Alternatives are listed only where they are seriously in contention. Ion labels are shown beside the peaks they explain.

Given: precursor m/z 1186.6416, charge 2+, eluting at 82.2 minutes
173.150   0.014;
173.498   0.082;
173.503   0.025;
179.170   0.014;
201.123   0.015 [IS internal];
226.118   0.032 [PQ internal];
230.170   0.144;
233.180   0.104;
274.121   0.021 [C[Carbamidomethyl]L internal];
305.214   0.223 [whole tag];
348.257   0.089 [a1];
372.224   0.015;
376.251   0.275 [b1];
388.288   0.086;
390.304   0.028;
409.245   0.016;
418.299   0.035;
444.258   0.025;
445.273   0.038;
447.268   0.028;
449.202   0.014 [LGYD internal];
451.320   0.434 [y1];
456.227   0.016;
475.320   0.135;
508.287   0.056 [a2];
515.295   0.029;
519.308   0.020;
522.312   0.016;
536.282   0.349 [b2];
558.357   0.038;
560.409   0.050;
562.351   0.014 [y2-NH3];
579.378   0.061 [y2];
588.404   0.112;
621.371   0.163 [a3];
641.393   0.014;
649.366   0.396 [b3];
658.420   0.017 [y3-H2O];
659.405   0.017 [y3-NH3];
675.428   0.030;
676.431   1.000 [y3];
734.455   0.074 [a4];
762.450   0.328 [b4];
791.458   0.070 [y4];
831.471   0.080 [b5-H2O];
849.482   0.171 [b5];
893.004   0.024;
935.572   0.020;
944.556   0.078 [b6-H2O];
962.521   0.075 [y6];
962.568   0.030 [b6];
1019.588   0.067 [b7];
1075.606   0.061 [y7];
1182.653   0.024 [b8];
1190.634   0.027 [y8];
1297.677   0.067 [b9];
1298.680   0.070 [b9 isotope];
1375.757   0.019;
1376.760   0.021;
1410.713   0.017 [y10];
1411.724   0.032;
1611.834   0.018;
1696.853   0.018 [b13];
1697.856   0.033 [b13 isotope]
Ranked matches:
* [TMTpro]-AC[Carbamidomethyl]LISLGYDIGNDPQK[TMTpro], probability 99%
PTMs: a TMTpro tag on the N-terminus, carbamidomethylation on C2 and a TMTpro tag on K16
Calculated mass: 2371.2703 Da
Error: -0.7 ppm
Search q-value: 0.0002
Species: Rattus norvegicus
Order not shown by the fragments: G11-N12

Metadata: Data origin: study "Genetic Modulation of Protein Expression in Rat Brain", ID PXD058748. Derived from Rattus norvegicus. The sample: material: whole brain. Enzyme: trypsin. Precursors were fragmented using HCD; instrument: Orbitrap Fusion.